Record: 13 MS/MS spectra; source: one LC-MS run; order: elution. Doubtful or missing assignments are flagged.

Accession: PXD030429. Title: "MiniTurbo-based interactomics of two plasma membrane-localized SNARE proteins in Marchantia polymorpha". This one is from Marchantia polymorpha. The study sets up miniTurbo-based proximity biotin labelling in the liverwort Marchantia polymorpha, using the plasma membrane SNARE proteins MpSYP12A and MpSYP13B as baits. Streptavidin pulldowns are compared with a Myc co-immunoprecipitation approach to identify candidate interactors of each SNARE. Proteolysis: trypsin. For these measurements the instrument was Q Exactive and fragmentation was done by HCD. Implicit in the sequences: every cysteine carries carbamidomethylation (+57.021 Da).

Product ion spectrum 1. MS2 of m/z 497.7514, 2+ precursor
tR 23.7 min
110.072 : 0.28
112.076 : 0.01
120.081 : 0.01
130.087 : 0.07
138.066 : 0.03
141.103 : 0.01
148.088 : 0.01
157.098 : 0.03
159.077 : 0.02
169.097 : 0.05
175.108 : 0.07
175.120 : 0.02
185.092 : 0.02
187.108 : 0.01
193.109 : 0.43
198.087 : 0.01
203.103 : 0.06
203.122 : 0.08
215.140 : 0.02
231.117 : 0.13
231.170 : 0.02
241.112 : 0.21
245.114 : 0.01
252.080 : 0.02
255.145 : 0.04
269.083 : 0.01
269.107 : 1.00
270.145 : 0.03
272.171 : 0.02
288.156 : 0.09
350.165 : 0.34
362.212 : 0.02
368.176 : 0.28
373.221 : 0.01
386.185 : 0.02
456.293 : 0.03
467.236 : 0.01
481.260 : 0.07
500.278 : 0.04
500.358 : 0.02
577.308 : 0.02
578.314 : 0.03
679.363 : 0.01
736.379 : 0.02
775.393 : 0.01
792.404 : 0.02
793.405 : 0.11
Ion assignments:
y(1): 175.120
y(2): 272.171
y(3): 373.221
y(5): 577.308
y(8): 792.404
b(2): 203.103
y(2)-NH3: 255.145
b(2)-H2O: 185.092
a(2): 175.108
immonium F: 120.081
Proposed peptide: TTGGTGFTPR
Match confidence: medium

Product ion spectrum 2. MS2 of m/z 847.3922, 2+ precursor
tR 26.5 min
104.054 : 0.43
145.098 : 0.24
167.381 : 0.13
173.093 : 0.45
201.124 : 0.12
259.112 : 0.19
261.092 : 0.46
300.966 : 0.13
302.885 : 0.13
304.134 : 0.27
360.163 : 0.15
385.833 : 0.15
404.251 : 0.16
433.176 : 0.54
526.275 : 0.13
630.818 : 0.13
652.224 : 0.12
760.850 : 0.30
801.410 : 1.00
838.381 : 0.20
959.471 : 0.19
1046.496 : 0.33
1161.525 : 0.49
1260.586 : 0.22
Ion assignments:
y(3): 404.251
y(8): 801.410
y(10): 959.471
y(11): 1046.496
y(12): 1161.525
y(13): 1260.586
y(13) 2+: 630.818
y(15) 2+: 760.850
b(2): 173.093
b(3): 304.134
b(4): 433.176
a(2): 145.098
prec-NH3 2+: 838.381
internal ME: 261.092
immonium M: 104.054
Proposed peptide: TAMEVDSGTPGGADKEK selected as M+1
Match confidence: high
Molecular formula: C68H113N19O29S
Intensity explained: 81%

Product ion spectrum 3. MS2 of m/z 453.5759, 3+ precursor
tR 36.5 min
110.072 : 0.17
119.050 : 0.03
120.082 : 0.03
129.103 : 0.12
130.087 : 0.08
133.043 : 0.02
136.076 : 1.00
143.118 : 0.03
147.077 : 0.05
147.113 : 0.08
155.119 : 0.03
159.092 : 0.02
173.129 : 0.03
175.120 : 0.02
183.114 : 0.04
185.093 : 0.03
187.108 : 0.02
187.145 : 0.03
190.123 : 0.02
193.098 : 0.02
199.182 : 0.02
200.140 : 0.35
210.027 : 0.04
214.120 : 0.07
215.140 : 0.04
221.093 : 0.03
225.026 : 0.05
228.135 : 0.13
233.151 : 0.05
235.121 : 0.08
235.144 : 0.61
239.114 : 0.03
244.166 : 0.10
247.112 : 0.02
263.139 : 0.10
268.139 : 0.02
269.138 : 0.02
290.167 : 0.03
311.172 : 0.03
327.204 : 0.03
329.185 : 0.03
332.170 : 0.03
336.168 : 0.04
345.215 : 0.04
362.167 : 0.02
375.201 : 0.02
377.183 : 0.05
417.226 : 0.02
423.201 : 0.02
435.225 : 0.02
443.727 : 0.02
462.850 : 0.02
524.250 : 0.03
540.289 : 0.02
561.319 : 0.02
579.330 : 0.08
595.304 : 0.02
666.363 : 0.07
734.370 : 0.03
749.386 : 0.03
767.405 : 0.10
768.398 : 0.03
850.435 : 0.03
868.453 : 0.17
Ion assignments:
y(1): 147.113
y(2): 244.166
y(3): 345.215
y(5): 579.330
y(5) 2+: 290.167
y(6): 666.363
y(7): 767.405
y(8): 868.453
b(2): 263.139
b(3): 377.183
y(1)-H2O: 129.103
y(1)-NH3: 130.087
y(3)-H2O: 327.204
y(5)-H2O: 561.319
y(7)-H2O: 749.386
y(7)-H2O 2+: 375.201
y(8)-H2O: 850.435
a(2): 235.144
internal SP: 185.093
internal LT-CO: 187.145
internal NL-CO: 200.140
internal VN: 214.120
internal LT: 215.140
internal NL: 228.135
internal PH: 235.121
internal HT: 239.114
internal NLT-H2O: 311.172
internal NLT: 329.185
internal PHT: 336.168
internal TSPH: 423.201
immonium H: 110.072
immonium Y: 136.076
Proposed peptide: YVNLTTSPHTPK selected as M+1
Match confidence: high
Molecular formula: C61H96N16O19
Intensity explained: 81%

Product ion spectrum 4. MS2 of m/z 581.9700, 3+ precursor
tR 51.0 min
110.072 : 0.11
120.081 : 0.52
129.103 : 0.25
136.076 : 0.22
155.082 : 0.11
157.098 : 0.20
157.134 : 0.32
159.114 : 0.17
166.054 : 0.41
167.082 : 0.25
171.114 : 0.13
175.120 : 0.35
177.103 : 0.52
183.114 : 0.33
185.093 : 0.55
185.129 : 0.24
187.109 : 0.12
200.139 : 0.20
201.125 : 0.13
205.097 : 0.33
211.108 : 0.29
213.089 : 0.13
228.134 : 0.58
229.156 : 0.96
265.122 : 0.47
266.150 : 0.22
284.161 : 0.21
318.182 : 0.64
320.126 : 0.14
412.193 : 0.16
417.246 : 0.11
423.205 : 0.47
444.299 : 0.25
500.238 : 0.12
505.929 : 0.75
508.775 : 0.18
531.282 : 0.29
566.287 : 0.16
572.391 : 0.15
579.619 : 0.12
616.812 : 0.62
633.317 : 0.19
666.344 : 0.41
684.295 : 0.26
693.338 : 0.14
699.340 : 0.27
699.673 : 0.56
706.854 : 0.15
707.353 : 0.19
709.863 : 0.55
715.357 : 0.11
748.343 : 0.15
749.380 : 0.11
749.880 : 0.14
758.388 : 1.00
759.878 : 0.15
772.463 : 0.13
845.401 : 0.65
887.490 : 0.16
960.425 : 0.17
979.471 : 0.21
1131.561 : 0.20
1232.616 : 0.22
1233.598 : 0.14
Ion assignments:
y(1): 175.120
y(4): 444.299
y(5): 572.391
y(7): 772.463
y(8): 887.490
y(9) 2+: 508.775
y(10): 1131.561
y(10) 2+: 566.287
y(11): 1232.616
y(11) 2+: 616.812
y(12) 2+: 666.344
y(13) 2+: 709.863
y(14) 2+: 758.388
y(14) 3+: 505.929
b(2): 228.134
y(14)-H2O 2+: 749.380
y(14)-NH3 2+: 749.880
b(2)-NH3: 211.108
a(2): 200.139
internal PSV-H2O: 266.150
internal PSV: 284.161
internal PSVTD: 500.238
Proposed peptide: INPSVTDEDAEKGLVR selected as M+1
Match confidence: high
Molecular formula: C73H123N21O28
Intensity explained: 37%

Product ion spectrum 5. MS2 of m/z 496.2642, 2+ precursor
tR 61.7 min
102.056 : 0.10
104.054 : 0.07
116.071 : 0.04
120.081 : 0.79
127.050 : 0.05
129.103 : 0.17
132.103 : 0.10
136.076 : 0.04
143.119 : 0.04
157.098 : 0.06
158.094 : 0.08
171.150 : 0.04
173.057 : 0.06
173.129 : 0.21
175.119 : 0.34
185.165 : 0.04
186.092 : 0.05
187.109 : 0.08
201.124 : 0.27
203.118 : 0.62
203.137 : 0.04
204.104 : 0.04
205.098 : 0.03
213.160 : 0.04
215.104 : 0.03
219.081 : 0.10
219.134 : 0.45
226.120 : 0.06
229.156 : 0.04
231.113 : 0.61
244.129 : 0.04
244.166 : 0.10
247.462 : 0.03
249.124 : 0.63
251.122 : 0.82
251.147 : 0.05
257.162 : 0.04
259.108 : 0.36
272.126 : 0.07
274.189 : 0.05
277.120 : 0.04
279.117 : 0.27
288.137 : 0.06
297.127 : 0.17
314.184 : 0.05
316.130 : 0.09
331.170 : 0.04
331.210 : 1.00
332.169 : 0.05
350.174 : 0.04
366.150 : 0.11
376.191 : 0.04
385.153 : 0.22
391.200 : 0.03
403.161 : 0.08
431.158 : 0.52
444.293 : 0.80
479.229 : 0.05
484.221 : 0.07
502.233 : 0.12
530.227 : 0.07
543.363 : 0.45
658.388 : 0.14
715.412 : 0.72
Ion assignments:
y(1): 175.119
y(2): 274.189
y(3): 331.210
y(4): 444.293
y(5): 543.363
y(6): 658.388
y(7): 715.412
b(2): 277.120
y(1)-NH3: 158.094
y(2)-NH3: 257.162
y(3)-NH3: 314.184
b(2)-H2O: 259.108
b(3)-H2O: 316.130
b(4)-H2O: 431.158
b(5)-H2O: 530.227
a(1): 102.056
a(2): 249.124
internal GV-CO: 129.103
internal GV: 157.098
internal GD: 173.057
internal VI-CO: 185.165
internal DV-CO: 187.109
internal FG: 205.098
internal VI: 213.160
internal DV: 215.104
internal GDV: 272.126
immonium F: 120.081
Proposed peptide: EFGDVIGVR
Match confidence: high
Molecular formula: C44H70N12O14
Mass error: +0.4 ppm
Intensity explained: 57%

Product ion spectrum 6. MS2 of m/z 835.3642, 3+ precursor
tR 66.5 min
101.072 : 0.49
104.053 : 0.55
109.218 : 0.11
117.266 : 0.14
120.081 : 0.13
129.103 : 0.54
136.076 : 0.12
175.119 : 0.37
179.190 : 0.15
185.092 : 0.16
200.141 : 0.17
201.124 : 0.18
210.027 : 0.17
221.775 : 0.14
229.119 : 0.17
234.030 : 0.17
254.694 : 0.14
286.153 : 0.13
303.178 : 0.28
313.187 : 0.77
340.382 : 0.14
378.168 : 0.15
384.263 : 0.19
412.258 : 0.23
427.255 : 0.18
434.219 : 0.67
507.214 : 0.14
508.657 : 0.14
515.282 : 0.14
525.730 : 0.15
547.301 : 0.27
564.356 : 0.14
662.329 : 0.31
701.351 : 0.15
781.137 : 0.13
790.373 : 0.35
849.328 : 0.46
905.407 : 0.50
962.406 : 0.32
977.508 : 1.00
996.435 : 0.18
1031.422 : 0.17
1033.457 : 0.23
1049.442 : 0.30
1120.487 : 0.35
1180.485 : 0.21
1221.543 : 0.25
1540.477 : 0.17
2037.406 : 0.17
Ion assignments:
y(1): 175.119
y(2): 303.178
y(3): 434.219
y(4): 547.301
y(5): 662.329
y(6): 790.373
y(7): 905.407
y(8): 1033.457
y(9): 1120.487
y(10): 1221.543
b(7): 849.328
b(8): 962.406
b(9): 1049.442
b(10): 1180.485
y(2)-NH3: 286.153
b(9)-H2O: 1031.422
internal IS: 201.124
internal DI: 229.119
immonium Q: 101.072
immonium M: 104.053
Proposed peptide: KTDEDMEISMTTSQDQDIMQR selected as M+2
Match confidence: high
Molecular formula: C98H164N28O42S3
Intensity explained: 51%

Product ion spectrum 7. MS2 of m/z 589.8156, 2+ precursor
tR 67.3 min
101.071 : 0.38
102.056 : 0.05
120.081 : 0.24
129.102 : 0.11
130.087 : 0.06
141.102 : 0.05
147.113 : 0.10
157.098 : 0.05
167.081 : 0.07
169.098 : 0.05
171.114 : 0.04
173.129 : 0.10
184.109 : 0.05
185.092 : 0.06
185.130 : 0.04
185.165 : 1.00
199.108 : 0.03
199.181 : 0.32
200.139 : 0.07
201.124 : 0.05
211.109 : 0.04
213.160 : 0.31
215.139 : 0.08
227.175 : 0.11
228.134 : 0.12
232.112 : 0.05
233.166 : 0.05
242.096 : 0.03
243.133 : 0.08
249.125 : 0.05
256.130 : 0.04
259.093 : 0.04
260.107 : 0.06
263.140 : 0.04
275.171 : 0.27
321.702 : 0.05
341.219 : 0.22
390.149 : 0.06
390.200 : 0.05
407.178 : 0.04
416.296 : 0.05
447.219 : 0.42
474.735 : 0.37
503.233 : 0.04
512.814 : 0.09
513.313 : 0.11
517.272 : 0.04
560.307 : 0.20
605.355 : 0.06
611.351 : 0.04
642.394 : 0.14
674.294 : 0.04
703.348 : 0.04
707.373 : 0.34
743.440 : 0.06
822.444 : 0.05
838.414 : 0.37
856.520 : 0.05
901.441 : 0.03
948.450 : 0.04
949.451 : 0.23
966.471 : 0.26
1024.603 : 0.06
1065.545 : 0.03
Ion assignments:
y(1): 147.113
y(3): 275.171
y(4): 390.200
y(5): 447.219
y(6): 560.307
y(7): 707.373
y(8): 838.414
y(9): 966.471
y(10): 1065.545
b(2): 213.160
b(3): 341.219
y(1)-H2O: 129.102
y(1)-NH3: 130.087
y(2)-H2O: 200.139
y(2)-NH3: 201.124
y(9)-NH3: 949.451
y(9)-H2O 2+: 474.735
a(2): 185.165
internal IG: 171.114
internal VQ: 228.134
internal QM-CO: 232.112
internal QM: 260.107
internal QMF: 407.178
immonium Q: 101.071
immonium F: 120.081
Proposed peptide: LVQMFIGDGAK
Match confidence: high
Molecular formula: C53H87N13O15S
Mass error: +0.1 ppm
Intensity explained: 68%

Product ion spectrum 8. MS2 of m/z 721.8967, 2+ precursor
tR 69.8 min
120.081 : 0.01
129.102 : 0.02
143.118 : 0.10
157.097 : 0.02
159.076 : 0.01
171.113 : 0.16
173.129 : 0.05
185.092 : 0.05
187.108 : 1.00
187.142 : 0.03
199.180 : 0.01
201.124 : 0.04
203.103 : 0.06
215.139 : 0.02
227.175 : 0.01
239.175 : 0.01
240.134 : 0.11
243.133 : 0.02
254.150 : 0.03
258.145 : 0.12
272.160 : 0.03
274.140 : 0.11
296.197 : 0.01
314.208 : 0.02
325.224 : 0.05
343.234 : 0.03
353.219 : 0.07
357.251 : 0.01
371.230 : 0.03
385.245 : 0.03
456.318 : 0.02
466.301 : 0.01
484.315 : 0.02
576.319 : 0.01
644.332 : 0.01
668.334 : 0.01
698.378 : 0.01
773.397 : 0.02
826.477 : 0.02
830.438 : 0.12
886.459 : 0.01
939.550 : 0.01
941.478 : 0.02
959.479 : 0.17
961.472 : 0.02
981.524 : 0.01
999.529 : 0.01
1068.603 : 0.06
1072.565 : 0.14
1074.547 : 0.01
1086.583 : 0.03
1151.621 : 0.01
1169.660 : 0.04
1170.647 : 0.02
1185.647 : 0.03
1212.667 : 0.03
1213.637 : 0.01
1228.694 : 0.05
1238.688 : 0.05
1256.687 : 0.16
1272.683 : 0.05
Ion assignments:
y(2): 187.108
y(3): 274.140
y(8): 830.438
y(9): 959.479
y(10): 1072.565
y(11): 1185.647
y(12): 1272.683
b(2): 171.113
b(3): 258.145
b(4): 371.230
b(5): 484.315
b(8): 826.477
b(10): 1068.603
b(11): 1169.660
b(12): 1256.687
y(9)-H2O: 941.478
b(3)-H2O: 240.134
b(4)-H2O: 353.219
b(5)-H2O: 466.301
a(2): 143.118
a(4): 343.234
a(5): 456.318
a(12): 1228.694
internal SP-CO: 157.097
internal AS: 159.076
internal SL-CO: 173.129
internal SP: 185.092
internal LL-CO: 199.180
internal SL: 201.124
internal LE-CO: 215.139
internal LL: 227.175
internal LE: 243.133
internal ASL-H2O: 254.150
internal ASL: 272.160
internal SLL-H2O: 296.197
internal SLL: 314.208
internal ASLL: 385.245
Proposed peptide: VASLLEGRLETSPA
Match confidence: high
Molecular formula: C62H107N17O22
Mass error: +0.8 ppm
Intensity explained: 86%

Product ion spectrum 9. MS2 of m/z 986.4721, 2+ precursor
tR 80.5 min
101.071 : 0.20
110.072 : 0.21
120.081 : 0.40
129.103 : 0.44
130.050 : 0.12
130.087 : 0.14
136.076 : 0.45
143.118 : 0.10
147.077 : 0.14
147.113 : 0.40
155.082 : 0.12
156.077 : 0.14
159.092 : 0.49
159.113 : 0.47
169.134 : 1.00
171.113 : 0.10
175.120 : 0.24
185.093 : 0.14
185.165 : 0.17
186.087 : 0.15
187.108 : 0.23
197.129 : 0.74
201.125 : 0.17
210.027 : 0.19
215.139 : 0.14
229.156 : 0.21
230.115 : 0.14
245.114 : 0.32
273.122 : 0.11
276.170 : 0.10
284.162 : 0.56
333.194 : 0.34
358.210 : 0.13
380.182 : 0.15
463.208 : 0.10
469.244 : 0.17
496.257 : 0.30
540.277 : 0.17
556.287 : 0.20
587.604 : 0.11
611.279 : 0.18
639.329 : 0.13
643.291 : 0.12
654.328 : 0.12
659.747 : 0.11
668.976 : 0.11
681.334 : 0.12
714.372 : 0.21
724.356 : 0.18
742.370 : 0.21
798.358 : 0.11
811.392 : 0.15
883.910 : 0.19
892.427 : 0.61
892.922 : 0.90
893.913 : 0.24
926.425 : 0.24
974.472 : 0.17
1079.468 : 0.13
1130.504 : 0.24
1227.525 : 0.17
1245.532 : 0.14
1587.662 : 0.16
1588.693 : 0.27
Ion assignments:
y(1): 147.113
y(2): 333.194
y(3): 496.257
y(4): 611.279
y(5): 724.356
y(6): 811.392
y(7): 926.425
y(9): 1130.504
y(10): 1245.532
y(14): 1588.693
y(16) 2+: 892.922
b(2): 187.108
b(3): 284.162
y(1)-H2O: 129.103
y(1)-NH3: 130.087
y(10)-H2O: 1227.525
y(16)-H2O 2+: 883.910
a(2): 159.113
internal VP-CO: 169.134
internal GQ: 186.087
internal VP: 197.129
internal SL: 201.125
internal SGQ: 273.122
internal PVSGQ: 469.244
internal PVSGQA: 540.277
immonium Q: 101.071
immonium F: 120.081
immonium Y: 136.076
immonium W: 159.092
Proposed peptide: SVPVSGQAN(+0.98)GFDSLDYWK selected as M+1
Match confidence: medium
Runners-up: SVPVSGQANGFDSLDYWK selected as M+2 (very low)
The 1 Da shift has two readings: isotope or deamidation.

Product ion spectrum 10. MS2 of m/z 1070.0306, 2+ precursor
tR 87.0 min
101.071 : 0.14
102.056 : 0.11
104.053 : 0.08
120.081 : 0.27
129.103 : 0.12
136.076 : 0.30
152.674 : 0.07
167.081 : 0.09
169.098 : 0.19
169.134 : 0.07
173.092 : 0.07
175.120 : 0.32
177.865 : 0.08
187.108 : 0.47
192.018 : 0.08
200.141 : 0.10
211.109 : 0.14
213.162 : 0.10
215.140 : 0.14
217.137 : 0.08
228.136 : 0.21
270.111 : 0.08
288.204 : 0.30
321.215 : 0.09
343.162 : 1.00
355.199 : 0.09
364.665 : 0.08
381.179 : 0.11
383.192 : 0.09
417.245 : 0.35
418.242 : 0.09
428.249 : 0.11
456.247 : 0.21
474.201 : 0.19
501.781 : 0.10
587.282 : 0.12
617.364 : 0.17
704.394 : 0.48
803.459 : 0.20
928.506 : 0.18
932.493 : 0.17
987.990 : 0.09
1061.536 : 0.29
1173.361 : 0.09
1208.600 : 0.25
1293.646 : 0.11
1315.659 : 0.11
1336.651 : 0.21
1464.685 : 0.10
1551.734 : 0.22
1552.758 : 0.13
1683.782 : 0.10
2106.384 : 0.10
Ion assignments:
y(1): 175.120
y(2): 288.204
y(3): 417.245
y(5): 617.364
y(6): 704.394
y(7): 803.459
y(8): 932.493
y(9): 1061.536
y(10): 1208.600
y(11): 1336.651
b(2): 228.136
b(3): 343.162
b(4): 456.247
b(5): 587.282
b(2)-NH3: 211.109
a(2): 200.141
a(4): 428.249
internal VS-H2O: 169.098
internal VS: 187.108
internal NDLM: 474.201
immonium Q: 101.071
immonium E: 102.056
immonium M: 104.053
immonium F: 120.081
Proposed peptide: LNDLMSQQFEEVSSIEIR selected as M+1
Match confidence: medium
Runners-up: LNDLMSQ(+0.98)QFEEVSSIEIR (very low)
The 1 Da shift has two readings: isotope or deamidation.

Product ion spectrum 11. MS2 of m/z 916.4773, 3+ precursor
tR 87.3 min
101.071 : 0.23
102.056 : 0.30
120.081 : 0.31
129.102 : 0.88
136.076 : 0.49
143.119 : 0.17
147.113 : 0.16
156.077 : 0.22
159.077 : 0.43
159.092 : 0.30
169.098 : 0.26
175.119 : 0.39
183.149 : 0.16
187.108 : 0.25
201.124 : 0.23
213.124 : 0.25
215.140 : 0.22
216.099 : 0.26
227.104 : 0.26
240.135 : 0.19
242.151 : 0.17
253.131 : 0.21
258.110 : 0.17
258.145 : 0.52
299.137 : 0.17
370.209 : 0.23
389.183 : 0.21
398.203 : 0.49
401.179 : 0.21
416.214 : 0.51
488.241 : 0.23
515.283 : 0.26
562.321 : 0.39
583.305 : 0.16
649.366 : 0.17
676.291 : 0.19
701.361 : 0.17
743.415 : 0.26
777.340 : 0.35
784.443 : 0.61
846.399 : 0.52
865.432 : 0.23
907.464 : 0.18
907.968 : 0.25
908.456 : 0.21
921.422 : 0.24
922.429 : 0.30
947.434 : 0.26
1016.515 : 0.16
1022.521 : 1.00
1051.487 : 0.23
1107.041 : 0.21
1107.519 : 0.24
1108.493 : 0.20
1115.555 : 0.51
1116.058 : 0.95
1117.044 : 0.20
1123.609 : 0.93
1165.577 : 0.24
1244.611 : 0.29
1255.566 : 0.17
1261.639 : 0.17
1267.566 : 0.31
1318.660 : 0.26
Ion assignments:
y(1): 175.119
y(10): 1123.609
y(19) 2+: 1022.521
y(20) 2+: 1115.555
b(2): 159.077
b(3): 258.145
b(5): 416.214
b(6): 515.283
b(7): 701.361
y(20)-NH3 2+: 1107.041
b(3)-H2O: 240.135
b(5)-H2O: 398.203
immonium Q: 101.071
immonium E: 102.056
immonium W: 159.092
y(20) 2+ isotope: 1116.058
Proposed peptide: TGVSAVWPGWGHASEVPELPEQLAAR selected as M+3
Match confidence: fairly high
Molecular formula: C124H186N34O37
Intensity explained: 37%

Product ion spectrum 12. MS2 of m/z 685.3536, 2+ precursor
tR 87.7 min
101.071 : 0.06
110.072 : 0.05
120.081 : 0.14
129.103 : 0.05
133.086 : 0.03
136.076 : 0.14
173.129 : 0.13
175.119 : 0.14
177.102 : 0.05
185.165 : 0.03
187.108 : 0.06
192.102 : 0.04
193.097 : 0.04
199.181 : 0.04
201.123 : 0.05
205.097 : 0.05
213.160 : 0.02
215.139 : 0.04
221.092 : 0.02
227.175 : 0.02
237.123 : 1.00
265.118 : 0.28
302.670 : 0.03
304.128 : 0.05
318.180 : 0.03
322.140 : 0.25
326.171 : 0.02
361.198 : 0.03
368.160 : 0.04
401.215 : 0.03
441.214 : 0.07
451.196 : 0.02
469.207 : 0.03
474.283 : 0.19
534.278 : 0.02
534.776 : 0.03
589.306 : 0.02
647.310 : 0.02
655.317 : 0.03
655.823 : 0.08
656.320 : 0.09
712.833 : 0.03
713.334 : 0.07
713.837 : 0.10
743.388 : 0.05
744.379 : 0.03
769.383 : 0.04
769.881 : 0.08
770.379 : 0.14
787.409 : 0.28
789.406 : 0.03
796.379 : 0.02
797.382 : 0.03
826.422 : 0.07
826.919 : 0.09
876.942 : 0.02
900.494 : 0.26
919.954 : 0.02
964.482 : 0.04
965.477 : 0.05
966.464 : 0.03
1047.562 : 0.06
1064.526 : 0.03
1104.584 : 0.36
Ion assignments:
y(1): 175.119
y(2): 361.198
y(3): 474.283
y(4): 589.306
y(6): 787.409
y(7): 900.494
y(8): 1047.562
y(9): 1104.584
b(2): 265.118
b(3): 322.140
b(4): 469.207
y(6)-NH3: 770.379
b(3)-H2O: 304.128
b(4)-H2O: 451.196
a(2): 237.123
a(4): 441.214
internal GF-CO: 177.102
internal YG-CO: 193.097
internal GF: 205.097
internal LT: 215.139
internal YG: 221.092
internal GFL: 318.180
internal PDL: 326.171
internal YGF: 368.160
immonium F: 120.081
immonium Y: 136.076
Proposed peptide: TYGFLTPDLWR selected as M+1
Match confidence: high
Molecular formula: C66H93N15O17
Intensity explained: 69%

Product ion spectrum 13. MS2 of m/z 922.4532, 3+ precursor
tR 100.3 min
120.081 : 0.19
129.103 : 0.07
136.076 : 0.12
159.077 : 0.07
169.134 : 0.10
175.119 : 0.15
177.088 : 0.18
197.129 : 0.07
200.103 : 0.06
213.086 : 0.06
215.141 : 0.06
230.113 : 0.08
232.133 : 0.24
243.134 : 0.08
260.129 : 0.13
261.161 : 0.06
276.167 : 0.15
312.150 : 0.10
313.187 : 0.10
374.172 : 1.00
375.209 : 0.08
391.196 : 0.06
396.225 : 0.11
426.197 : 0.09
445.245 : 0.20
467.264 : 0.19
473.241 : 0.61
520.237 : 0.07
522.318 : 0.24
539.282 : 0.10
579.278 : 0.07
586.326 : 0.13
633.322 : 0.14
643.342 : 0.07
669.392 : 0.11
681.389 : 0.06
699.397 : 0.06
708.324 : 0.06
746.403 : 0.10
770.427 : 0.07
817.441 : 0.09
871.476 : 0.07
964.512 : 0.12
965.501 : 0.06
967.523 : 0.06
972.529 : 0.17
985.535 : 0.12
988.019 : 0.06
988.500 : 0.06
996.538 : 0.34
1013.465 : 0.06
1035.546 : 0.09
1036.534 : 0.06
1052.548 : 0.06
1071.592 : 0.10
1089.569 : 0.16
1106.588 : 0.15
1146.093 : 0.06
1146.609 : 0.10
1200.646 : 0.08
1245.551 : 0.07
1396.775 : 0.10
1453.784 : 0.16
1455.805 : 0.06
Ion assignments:
y(1): 175.119
y(2): 276.167
y(3): 391.196
y(4): 520.237
y(5): 633.322
y(6): 746.403
y(7): 817.441
y(8): 964.512
y(9): 1035.546
y(10): 1106.588
b(2): 159.077
b(3): 230.113
y(3)-NH3: 374.172
y(10)-NH3: 1089.569
immonium F: 120.081
Proposed peptide: SAALN(+0.98)TAVEADIEDGTVAAFALIEDTR selected as M+1
Match confidence: fairly high
Runners-up: SAALNTAVEADIEDGTVAAFALIEDTR selected as M+2 (very low)
The 1 Da shift has two readings: isotope or deamidation.
Molecular formula: C118H190N30O46
Intensity explained: 32%